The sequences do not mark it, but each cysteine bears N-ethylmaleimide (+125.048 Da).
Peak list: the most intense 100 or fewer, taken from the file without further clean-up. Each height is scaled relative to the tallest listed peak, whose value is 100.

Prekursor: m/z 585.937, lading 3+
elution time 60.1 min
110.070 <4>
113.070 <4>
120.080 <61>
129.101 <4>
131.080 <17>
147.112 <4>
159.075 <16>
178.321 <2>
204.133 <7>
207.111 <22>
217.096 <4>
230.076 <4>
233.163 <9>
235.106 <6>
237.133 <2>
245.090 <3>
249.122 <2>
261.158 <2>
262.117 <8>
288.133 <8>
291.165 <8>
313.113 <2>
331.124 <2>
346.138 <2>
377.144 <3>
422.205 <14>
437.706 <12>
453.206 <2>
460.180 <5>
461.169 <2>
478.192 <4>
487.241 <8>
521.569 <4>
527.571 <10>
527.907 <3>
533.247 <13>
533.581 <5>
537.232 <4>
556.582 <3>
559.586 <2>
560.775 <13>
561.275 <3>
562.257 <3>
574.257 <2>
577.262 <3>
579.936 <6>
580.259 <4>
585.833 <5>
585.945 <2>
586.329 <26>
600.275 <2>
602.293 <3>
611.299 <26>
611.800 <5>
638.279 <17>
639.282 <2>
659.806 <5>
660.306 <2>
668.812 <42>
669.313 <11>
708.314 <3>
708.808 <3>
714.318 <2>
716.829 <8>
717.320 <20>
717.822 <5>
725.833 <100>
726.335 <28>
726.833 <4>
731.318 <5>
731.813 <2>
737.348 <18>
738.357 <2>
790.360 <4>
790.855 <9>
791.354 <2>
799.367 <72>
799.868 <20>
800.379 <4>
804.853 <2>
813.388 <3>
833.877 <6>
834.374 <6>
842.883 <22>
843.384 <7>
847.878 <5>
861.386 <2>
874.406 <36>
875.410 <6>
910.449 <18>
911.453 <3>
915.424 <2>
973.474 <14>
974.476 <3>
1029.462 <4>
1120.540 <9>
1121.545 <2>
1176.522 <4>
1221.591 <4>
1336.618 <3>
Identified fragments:
* 110.070 = imm. H
* 120.080 = imm. F
* 129.101 = y1-H2O
* 131.080 = a2
* 147.112 = y1
* 159.075 = b2
* 204.133 = y2
* 207.111 = int(SF-CO)
* 217.096 = int(SF-H2O)
* 230.076 = int(ND)
* 235.106 = int(SF)
* 237.133 = int(VH)
* 249.122 = int(TF)
* 262.117 = int(FN)
* 288.133 = b3-H2O
* 291.165 = y3
* 313.113 = int(NDT-H2O)
* 331.124 = int(NDT)
* 377.144 = int(FND)
* 422.205 = y4
* 437.706 = y8²⁺
* 453.206 = int(HVTD)
* 478.192 = int(FNDT)
* 487.241 = y9²⁺
* 533.247 = y14³⁺
* 533.581 = y14³⁺ 13C
* 537.232 = y5
* 560.775 = y10²⁺
* 561.275 = y10²⁺ 13C
* 562.257 = y15³⁺
* 579.936 = precursor-H2O³⁺
* 580.259 = precursor-NH3³⁺
* 602.293 = y11-H2O²⁺
* 611.299 = y11²⁺
* 611.800 = y11²⁺ 13C
* 638.279 = y6
* 639.282 = y6 13C
* 659.806 = y12-H2O²⁺
* 660.306 = y12-H2O²⁺ 13C
* 668.812 = y12²⁺
* 669.313 = y12²⁺ 13C
* 716.829 = y13-H2O²⁺
* 717.320 = y13-NH3²⁺
* 717.822 = y13-NH3²⁺ 13C
* 725.833 = y13²⁺
* 726.335 = y13²⁺ 13C
* 726.833 = y13²⁺ 13C2
* 737.348 = y7
* 738.357 = y7 13C
* 790.360 = y14-H2O²⁺
* 790.855 = y14-NH3²⁺
* 791.354 = y14-NH3²⁺ 13C
* 799.367 = y14²⁺
* 799.868 = y14²⁺ 13C
* 833.877 = y15-H2O²⁺
* 834.374 = y15-H2O²⁺ 13C
* 842.883 = y15²⁺
* 843.384 = y15²⁺ 13C
* 874.406 = y8
* 875.410 = y8 13C
* 973.474 = y9
* 974.476 = y9 13C
* 1120.540 = y10
* 1121.545 = y10 13C
* 1221.591 = y11
* 1336.618 = y12
Best candidate: ASFNDTFVHVTDMSGK - 99%
Modifications: none
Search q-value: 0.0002
Measured neutral mass: 1754.789 Da
Stretches of unproven order: none

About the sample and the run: The study's record names Yarrowia lipolytica and Rhodotorula toruloides. Conditions of this sample: strain: IFO0880; material: cells; method: label-free data-dependent acquisition, Orbitrap Fusion Lumos. Proteins were proteolysed with trypsin. Spectra were acquired by HCD fragmentation.